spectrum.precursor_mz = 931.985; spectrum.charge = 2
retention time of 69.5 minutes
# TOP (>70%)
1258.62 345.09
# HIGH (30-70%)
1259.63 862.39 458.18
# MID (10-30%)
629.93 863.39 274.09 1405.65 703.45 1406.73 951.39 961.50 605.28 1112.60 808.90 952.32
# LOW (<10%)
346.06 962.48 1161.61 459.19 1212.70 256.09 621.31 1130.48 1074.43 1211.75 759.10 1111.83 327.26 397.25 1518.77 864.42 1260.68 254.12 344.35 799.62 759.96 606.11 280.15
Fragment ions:
| m/z | ion |
|---|---|
| 256.09 | b3-18 |
| 274.09 | b3 |
| 327.26 | b4-18 |
| 345.09 | b4 |
| 458.18 | b5 |
| 459.19 | b5+i |
| 605.28 | b6 |
| 606.11 | b6+i |
| 621.31 | y6 |
| 629.93 | y13(2+) |
| 703.45 | y14(2+) |
| 862.39 | y9 |
| 863.39 | y9+i |
| 961.50 | y10 |
| 962.48 | y10+i |
| 1074.43 | y11 |
| 1161.61 | y12 |
| 1258.62 | y13 |
| 1259.63 | y13+i |
| 1405.65 | y14 |
| 1406.73 | y14+i |
| 1518.77 | y15 |
Sequence: (+42.01)-SSGALFPSLVPGSRGSSSK
Certainty: very high
PTMs: acetylation on the N-terminus
Calculated monoisotopic mass: 1861.9534 Da
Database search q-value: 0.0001

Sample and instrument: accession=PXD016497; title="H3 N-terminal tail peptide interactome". The sample comes from Xenopus laevis. Conditions of this sample: material: egg extract; extract: biotinylated H3.3 N-terminal tail peptide pull-down, streptavidin beads. Proteolytic enzyme: trypsin. Instrument: Orbitrap Fusion, HCD. MS2 resolution: low (0.5 m/z tolerance).